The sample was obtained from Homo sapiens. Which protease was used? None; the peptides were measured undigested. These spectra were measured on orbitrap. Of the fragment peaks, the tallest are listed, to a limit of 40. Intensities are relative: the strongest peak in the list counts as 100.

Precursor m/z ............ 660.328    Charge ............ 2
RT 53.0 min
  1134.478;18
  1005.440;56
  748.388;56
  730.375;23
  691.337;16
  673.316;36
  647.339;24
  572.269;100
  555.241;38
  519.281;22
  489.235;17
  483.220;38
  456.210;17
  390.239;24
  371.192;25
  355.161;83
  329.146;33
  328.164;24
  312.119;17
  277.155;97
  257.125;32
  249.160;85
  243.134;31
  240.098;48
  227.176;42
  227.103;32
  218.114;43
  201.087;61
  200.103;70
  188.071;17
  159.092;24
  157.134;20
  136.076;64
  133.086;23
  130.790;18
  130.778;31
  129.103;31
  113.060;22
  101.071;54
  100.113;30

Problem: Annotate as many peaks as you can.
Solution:
| m/z | ion |
|---|---|
| 218.114 | y2 |
| 572.269 | y5 |
| 673.316 | y6 |
| 277.155 | b2 |
| 390.239 | b3 |
| 519.281 | b4 |
| 647.339 | b5 |
| 748.388 | b6 |
| 200.103 | y2-H2O |
| 201.087 | y2-NH3 |
| 328.164 | y3-H2O |
| 329.146 | y3-NH3 |
| 555.241 | y5-NH3 |
| 730.375 | b6-H2O |
| 249.160 | a2 |
| 227.103 | internal-PE |
| 227.176 | internal-LL |
| 243.134 | internal-LE |
| 257.125 | internal-QQ |
| 355.161 | internal-PEQ |
| 371.192 | internal-LEQ |
| 456.210 | internal-EQTP |
| 483.220 | internal-PEQQ |
| 101.071 | Q immonium |
| 136.076 | Y immonium |

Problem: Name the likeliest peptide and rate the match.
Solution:
* YLLEQTPEQQA (confidence 99%)

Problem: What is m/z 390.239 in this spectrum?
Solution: The peak at m/z 390.239 comes from b3, that is, the first 3 residues (YLL), charge 1+.

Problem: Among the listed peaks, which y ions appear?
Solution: y2, y5 and y6.

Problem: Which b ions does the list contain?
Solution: b2, b3, b4, b5 and b6.